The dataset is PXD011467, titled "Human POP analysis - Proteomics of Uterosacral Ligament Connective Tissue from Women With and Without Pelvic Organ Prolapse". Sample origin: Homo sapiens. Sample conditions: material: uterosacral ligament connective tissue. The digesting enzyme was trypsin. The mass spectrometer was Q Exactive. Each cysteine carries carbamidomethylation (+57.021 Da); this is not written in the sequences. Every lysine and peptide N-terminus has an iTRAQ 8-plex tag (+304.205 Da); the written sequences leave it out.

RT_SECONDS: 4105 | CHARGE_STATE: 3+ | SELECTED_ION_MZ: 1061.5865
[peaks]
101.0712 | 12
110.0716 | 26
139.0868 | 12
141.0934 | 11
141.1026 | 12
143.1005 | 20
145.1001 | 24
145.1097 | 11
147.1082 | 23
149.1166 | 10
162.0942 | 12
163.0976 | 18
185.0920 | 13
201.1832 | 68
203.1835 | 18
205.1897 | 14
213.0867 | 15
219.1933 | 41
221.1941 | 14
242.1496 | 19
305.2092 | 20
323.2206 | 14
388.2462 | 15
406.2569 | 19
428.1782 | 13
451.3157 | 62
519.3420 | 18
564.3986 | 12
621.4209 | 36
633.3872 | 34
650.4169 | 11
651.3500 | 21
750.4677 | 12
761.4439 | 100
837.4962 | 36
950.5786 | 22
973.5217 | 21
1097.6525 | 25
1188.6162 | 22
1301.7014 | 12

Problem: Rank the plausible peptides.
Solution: TLNQPDSQLQLTTGNGLFLSEGLK
Certainty: 0.99

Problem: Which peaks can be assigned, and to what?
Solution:
101.0712  imm Q
185.0920  internal-PD-CO
213.0867  internal-PD
242.1496  internal-QL
305.2092  cleaved tag
406.2569  b1
428.1782  internal-QPDS
451.3157  y1
519.3420  b2
564.3986  y2
621.4209  y3
633.3872  b3
750.4677  y4
761.4439  b4
837.4962  y5
950.5786  y6
973.5217  b6
1097.6525  y7
1188.6162  b8
1301.7014  b9